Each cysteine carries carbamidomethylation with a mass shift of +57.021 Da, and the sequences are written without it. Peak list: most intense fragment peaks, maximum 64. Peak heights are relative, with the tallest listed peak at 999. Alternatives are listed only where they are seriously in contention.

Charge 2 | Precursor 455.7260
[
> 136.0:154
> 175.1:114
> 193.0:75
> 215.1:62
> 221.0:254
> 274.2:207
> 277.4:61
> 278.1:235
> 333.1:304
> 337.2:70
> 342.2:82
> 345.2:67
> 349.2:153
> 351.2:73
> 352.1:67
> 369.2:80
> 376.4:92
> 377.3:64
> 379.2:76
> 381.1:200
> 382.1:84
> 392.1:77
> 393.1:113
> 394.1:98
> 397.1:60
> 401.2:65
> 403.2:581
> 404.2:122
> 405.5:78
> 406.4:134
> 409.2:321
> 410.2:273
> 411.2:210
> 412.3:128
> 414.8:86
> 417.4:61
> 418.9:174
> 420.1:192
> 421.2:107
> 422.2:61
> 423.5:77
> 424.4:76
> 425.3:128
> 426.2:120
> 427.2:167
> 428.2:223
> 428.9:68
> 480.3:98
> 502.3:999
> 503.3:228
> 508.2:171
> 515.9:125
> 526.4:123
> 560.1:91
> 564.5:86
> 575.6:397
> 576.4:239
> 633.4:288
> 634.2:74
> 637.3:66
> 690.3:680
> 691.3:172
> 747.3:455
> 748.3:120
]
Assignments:
| m/z | ion |
|---|---|
| 175.1 | y1+ |
| 274.2 | y2+ |
| 403.2 | y3+ |
| 502.3 | y4+ |
| 633.4 | y5+ |
| 690.3 | y6+ |
| 747.3 | y7+ |
| 221.0 | b2+ |
| 278.1 | b3+ |
| 409.2 | b4+ |
| 508.2 | b5+ |
| 637.3 | b6+ |
| 392.1 | b4-NH3+ |
| 193.0 | a2+ |
| 404.2 | y3+ iso1 |
| 503.3 | y4+ iso1 |
| 634.2 | y5+ iso1 |
| 691.3 | y6+ iso1 |
| 748.3 | y7+ iso1 |
Hits:
1) YGGMVEVR	0.99
Elemental formula: C39H63N11O12S
Monoisotopic mass: 909.4378 Da
Precursor error: -0.4 ppm
Bonds covered: 7 of 7
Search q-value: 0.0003
Precursor neutral mass: 909.437 Da
Order taken from the database: none

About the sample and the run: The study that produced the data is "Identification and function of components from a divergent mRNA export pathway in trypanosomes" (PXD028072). This one is from Trypanosoma cruzi Dm28c. Experimental condition: strain: Dm28c; treatment: pull-down bait TcSub2. Proteins were proteolysed with trypsin. Run on LTQ Orbitrap XL ETD. The fragment scans are low resolution (about ±0.5 m/z).